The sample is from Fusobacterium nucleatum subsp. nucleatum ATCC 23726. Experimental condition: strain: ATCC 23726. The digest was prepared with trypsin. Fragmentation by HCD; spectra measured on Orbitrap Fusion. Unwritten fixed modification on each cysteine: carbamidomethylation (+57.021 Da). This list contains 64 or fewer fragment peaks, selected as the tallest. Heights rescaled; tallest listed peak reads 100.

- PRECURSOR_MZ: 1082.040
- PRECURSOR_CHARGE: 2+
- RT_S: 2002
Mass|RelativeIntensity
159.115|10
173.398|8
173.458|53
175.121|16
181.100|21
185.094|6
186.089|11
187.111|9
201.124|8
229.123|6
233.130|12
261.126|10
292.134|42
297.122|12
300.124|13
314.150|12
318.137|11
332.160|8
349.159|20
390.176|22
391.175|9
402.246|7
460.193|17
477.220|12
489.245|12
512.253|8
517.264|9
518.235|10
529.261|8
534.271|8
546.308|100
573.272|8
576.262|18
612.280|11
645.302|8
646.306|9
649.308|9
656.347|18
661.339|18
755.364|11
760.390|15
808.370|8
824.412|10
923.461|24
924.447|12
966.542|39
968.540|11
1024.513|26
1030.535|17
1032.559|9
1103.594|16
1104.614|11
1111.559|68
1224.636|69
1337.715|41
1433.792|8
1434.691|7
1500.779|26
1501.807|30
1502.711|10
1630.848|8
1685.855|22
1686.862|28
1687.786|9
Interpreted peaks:
m/z 175.121: y1+ +R
m/z 402.246: y3+ +LN
m/z 546.308: y5+ +GS
m/z 661.339: y6+ +D
m/z 760.390: y7+ +V
m/z 923.461: y8+ +Y
m/z 1024.513: y9+ +T
m/z 1111.559: y10+ +S
m/z 1224.636: y11+ +L
m/z 1337.715: y12+ +I
m/z 1500.779: y13+ +Y
m/z 1685.855: y15+ +GQ
m/z 187.111: b2+ +SV
m/z 332.160: b3-H2O+
m/z 518.235: b5-NH3+
m/z 645.302: b6-H2O+
m/z 808.370: b7-H2O+
m/z 159.115: a2+
m/z 186.089: int. QG
m/z 201.124: int. LS
m/z 292.134: int. YQ
m/z 314.150: int. QGQ
m/z 1686.862: y15+ 13C
Best match: SVYQGQYILSTYVDGSLNR, 0.99
Mods: none
Elemental formula: C96H147N25O32
Theoretical neutral mass: 2162.0644 Da
Explained intensity: 51%
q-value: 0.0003
Observed mass: 2162.065 Da
Order taken from the database: S1-V2, Y3-Q4, G5-Q6, G15-S16, L17-N18